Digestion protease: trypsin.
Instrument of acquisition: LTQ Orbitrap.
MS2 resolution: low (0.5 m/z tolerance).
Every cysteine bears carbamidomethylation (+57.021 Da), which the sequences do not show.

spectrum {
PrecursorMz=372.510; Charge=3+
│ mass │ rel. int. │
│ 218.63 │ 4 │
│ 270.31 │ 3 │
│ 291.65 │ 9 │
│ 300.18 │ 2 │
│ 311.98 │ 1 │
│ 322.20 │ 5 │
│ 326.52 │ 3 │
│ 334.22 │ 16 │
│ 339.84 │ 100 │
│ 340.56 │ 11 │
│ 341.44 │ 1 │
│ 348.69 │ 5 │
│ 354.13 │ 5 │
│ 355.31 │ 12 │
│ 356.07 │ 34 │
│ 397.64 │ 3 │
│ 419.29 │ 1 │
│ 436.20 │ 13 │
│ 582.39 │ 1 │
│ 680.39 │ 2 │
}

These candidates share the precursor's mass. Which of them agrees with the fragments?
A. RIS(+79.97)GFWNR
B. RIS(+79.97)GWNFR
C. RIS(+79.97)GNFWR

B, sequence RIS(+79.97)GWNFR. How many b and y ions match? 4 for A, 9 for B and 4 for C.

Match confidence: 99%
Assignments: 218.63 -> y3++ | 270.31 -> b2 | 291.65 -> b5-H3PO4++ | 322.20 -> y2 | 339.84 -> prec-H3PO4+++ | 340.56 -> y5++ or b5++ | 348.69 -> b6-H3PO4++ | 397.64 -> b6++ | 436.20 -> y3 | 582.39 -> b5-H3PO4 | 680.39 -> b5